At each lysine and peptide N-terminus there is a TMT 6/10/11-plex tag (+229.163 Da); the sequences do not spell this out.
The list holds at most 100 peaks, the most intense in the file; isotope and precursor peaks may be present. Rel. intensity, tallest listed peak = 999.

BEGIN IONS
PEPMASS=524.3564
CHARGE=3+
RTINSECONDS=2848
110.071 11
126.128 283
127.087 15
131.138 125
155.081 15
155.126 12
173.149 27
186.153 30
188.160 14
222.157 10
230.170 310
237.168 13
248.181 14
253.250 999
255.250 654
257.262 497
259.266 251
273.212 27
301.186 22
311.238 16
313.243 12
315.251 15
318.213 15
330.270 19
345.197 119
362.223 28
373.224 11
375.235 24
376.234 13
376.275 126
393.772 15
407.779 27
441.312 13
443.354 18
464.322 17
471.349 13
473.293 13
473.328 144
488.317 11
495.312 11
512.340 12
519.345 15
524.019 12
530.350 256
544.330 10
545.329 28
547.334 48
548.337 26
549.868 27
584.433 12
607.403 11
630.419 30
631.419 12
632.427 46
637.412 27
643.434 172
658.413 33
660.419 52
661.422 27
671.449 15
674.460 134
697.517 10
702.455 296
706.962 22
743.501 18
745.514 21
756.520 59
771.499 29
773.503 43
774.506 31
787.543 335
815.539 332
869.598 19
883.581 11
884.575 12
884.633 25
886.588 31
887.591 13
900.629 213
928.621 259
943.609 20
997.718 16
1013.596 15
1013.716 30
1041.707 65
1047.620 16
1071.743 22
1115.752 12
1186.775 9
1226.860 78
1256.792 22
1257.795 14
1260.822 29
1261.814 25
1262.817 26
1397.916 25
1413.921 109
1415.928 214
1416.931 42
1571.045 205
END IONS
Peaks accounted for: {"376.275": "y1 +K", "473.328": "y2 +P", "237.168": "y2++", "530.350": "y3 +G", "643.434": "y4 +L", "756.520": "y5 +I", "869.598": "y6 +I", "1226.860": "y7 +K", "345.197": "b1 +D", "702.455": "b2 +K", "815.539": "b3 +I", "928.621": "b4 +I", "1041.707": "b5 +L", "549.868": "b6++ +G", "512.340": "y3-H2O", "674.460": "a2", "787.543": "a3", "900.629": "a4", "1013.716": "a5", "1571.045": "precursor", "584.433": "internal KII", "697.517": "internal KIIL", "230.170": "tag ion", "126.128": "tag reporter", "131.138": "tag reporter"}
Assignment: DKIILGPK
Reliability: 0.99
Molecular formula: C65[13C]12H134N13[15N]3O17 | Error: +3.0 ppm | Backbone bonds with an ion: 7 of 7 | Neutral mass: 1570.047 Da | Residues the ladder does not order: none

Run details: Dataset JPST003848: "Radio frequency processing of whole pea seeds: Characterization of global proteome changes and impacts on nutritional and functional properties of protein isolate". The sample was obtained from Lathyrus oleraceus subsp. oleraceus. Sample details: material: seed protein isolate. Digestion: trypsin. Analysis was carried out on Q Exactive.